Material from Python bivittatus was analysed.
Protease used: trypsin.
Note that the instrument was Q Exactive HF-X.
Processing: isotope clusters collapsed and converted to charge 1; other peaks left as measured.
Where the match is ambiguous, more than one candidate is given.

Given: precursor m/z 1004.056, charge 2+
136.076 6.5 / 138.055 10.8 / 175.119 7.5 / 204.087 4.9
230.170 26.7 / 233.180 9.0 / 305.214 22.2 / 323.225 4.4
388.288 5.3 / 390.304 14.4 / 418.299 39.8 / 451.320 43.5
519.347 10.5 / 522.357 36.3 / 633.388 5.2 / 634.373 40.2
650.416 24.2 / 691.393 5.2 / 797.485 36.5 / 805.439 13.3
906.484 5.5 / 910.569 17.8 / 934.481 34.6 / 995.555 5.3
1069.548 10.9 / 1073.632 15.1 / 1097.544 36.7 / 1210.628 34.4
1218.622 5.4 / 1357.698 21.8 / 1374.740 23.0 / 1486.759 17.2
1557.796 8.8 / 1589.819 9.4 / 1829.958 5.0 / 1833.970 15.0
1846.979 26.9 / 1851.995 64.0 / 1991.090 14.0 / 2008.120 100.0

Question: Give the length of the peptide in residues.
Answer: Residue count: 12.

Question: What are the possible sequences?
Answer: [TMTpro]-LTDGNEYLFQAK[TMTpro]
ID confidence: confident

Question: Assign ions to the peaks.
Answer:
* 451.32 = y_1+
* 522.36 = y_2+
* 650.42 = y_3+
* 797.49 = y_4+
* 910.57 = y_5+
* 1073.63 = y_6+
* 1589.82 = y_11+
* 418.30 = b_1+
* 519.35 = b_2+
* 634.37 = b_3+
* 691.39 = b_4+
* 805.44 = b_5+
* 934.48 = b_6+
* 1097.54 = b_7+
* 1210.63 = b_8+
* 1357.70 = b_9+
* 633.39 = y_3-NH3+
* 390.30 = a_1+
* 906.48 = a_6+
* 1069.55 = a_7+
* 136.08 = Imm-Y
* 305.21 = cleaved tag

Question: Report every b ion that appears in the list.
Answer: b1, b2, b3, b4, b5, b6, b7, b8 and b9.

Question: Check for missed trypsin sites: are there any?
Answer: Zero.

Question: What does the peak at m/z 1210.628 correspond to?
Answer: The ion b_8+ gives the peak at m/z 1210.628; it corresponds to the first 8 residues (LTDGNEYL), charge 1+.

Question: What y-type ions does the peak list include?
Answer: y1, y2, y3, y4, y5, y6 and y11.